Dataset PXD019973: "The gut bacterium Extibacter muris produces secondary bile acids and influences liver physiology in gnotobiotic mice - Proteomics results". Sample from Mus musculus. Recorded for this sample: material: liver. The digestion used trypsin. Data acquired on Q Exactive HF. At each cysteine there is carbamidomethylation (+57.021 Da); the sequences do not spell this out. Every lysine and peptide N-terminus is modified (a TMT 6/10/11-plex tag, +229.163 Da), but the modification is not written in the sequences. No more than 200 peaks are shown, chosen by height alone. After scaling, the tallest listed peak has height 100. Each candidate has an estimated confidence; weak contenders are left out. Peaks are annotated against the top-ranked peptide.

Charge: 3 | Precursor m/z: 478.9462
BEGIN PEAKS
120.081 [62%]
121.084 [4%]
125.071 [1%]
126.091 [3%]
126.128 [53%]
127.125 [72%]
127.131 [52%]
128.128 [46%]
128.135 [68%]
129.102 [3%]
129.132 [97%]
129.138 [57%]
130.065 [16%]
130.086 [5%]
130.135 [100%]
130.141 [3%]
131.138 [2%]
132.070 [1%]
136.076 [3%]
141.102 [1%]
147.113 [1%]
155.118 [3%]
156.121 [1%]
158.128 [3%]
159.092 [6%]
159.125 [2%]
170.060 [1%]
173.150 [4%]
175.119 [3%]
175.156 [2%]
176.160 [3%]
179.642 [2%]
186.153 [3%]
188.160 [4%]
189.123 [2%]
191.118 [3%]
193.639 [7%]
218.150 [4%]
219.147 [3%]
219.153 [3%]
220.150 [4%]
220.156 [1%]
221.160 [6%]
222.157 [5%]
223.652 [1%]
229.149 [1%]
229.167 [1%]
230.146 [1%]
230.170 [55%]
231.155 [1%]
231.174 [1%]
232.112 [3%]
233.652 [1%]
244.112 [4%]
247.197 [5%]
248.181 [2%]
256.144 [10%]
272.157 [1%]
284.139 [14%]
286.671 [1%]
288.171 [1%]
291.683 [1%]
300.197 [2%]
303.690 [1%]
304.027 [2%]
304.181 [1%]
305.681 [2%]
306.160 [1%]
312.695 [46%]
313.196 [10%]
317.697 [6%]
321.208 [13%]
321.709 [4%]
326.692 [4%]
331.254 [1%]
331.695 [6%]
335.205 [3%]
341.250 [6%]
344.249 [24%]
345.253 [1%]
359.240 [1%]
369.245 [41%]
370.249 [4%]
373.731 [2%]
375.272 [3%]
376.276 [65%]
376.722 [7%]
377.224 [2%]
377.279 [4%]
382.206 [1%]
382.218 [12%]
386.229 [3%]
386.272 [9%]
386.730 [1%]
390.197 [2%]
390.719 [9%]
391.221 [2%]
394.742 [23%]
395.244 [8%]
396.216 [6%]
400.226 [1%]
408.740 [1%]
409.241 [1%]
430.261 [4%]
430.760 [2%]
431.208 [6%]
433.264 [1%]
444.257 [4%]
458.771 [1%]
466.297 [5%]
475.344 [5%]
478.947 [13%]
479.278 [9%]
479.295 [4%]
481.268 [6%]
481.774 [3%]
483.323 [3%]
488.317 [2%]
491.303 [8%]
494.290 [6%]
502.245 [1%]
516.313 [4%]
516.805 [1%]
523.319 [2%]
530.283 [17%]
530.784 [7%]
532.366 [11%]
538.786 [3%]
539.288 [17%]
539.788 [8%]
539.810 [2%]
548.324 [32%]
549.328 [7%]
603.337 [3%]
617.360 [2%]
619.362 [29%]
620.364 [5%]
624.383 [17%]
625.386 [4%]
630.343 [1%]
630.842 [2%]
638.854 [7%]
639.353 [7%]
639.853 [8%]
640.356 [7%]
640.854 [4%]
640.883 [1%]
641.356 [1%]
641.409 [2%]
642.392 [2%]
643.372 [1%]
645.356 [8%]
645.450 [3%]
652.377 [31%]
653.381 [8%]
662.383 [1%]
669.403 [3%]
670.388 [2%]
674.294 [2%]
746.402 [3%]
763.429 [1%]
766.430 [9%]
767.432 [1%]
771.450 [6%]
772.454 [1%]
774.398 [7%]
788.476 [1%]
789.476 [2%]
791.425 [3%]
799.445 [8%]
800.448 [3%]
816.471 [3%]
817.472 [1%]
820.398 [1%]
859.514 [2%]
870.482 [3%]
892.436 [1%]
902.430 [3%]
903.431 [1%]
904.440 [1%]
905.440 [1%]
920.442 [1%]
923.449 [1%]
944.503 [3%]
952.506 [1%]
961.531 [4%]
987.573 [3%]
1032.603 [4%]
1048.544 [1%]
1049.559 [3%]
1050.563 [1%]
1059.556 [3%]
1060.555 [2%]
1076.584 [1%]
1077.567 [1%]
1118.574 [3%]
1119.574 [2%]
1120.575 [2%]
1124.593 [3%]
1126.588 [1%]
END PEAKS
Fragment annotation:
mz,ion
130.135,tag reporter
129.132,tag reporter
127.125,tag reporter
128.135,tag reporter
376.276,y1
120.081,immonium F
129.138,tag reporter
230.170,intact tag
126.128,tag reporter
127.131,tag reporter
128.128,tag reporter
548.324,y3
652.377,b3-17
619.362,y4
530.283,b7(2+)
478.947,prec(3+)
766.430,y5
479.278,prec(3+) 13C
386.272,b1
799.445,b4-17
491.303,y2
653.381,b3-17 13C
193.639,b1(2+)
530.784,b7(2+) 13C
549.328,y3 13C
431.208,internal PWF
159.092,immonium W
620.364,y4 13C
466.297,b2-17
444.257,b5(2+)
377.279,y1 13C
121.084,immonium F 13C
326.692,b3-17(2+)
1059.556,b7
1049.559,y7
483.323,b2
816.471,b4
800.448,b4-17 13C
335.205,b3(2+)
870.482,b5-17
669.403,b3
130.141,tag reporter
641.409,a3
674.294,internal PWFAGD
1060.555,b7 13C
131.138,tag reporter
952.506,y6
502.245,internal PWFA
400.226,b4-17(2+)
767.432,y5 13C
788.476,a4
231.174,intact tag 13C
233.652,b2-17(2+)
1050.563,y7 13C
408.740,b4(2+)
817.472,b4 13C
Best match: RPWFAGDK
ID confidence: very strong
Modifications: only the fixed ones
Calculated mass: 1433.8185 Da
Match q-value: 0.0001
Neutral mass: 1433.817 Da
Likely also present: RFEELGVK/3 at m/z 479.29, with y2 475.344, y3 532.366, y4 645.450, b3 662.383, b4 791.425, b6 961.531